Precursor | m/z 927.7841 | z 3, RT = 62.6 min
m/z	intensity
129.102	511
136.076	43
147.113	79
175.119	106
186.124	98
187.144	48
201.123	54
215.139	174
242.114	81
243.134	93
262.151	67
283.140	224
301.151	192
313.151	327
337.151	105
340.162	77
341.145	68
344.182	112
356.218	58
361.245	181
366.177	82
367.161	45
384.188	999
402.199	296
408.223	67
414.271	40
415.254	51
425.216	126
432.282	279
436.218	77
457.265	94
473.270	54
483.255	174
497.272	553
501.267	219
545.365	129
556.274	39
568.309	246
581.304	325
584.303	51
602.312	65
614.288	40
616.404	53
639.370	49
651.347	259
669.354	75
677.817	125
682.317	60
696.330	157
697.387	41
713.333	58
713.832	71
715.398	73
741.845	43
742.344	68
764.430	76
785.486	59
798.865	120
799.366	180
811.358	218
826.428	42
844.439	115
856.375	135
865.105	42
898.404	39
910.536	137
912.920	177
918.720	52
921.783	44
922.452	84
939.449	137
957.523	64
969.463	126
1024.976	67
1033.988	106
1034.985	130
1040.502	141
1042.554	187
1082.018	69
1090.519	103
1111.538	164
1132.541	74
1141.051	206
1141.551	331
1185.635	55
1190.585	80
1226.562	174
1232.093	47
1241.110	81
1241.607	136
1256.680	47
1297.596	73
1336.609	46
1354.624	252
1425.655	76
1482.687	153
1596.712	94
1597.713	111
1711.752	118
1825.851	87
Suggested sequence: N(+0.98)GKTVTLELLDNGAGADATKDDGVYSR
Posterior probability: 90%
Mods: deamidation on N1
Chemical formula: C116H189N33O46
Mass error: -5.7 ppm
Protein match: Calcium-activated chloride channel regulator 1 (CLCA1, A8K7I4)
Observed mass: 2780.330 Da
Fragment annotation: 175.119: y1, 262.151: y2, 425.216: y3, 581.304: y5, 696.330: y6, 811.358: y7, 939.449: y8, 1040.502: y9, 1111.538: y10, 556.274: y10^2, 1226.562: y11, 1297.596: y12, 1354.624: y13, 677.817: y13^2, 1425.655: y14, 713.333: y14^2, 1482.687: y15, 741.845: y15^2, 1596.712: y16, 798.865: y16^2, 1711.752: y17, 856.375: y17^2, 912.920: y18^2, 969.463: y19^2, 1033.988: y20^2, 1090.519: y21^2, 1141.051: y22^2, 1190.585: y23^2, 1241.110: y24^2, 301.151: b3, 402.199: b4, 501.267: b5, 602.312: b6, 715.398: b7, 844.439: b8, 957.523: b9, 1185.635: b11, 1336.609: y13-H2O, 1024.976: y20-H2O^2, 1082.018: y21-NH3^2, 1132.541: y22-NH3^2, 1232.093: y24-H2O^2, 283.140: b3-H2O, 384.188: b4-H2O, 483.255: b5-H2O, 584.303: b6-H2O, 697.387: b7-H2O, 826.428: b8-H2O, 473.270: a5, 921.783: precursor-H2O^3, 186.124: internal-GK, 187.144: internal-TL-CO, 201.123: internal-TV, 215.139: internal-TL, 243.134: internal-LE, 344.182: internal-TLE, 356.218: internal-LEL, 415.254: internal-TVTL, 457.265: internal-TLEL, 136.076: imm Y, 713.832: y14^2 iso1, 742.344: y15^2 iso1, 799.366: y16^2 iso1, 1141.551: y22^2 iso1, 1241.607: y24^2 iso1, 1597.713: y16 iso1

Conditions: The sample material stems from Homo sapiens. Sample conditions: clinical group: histologically normal; time: fetal; material: gut; extract: basic reversed-phase peptide fractionation; method: basic reversed-phase fractionation, LTQ Orbitrap Elite; fraction: 05. Spectra were acquired by HCD fragmentation.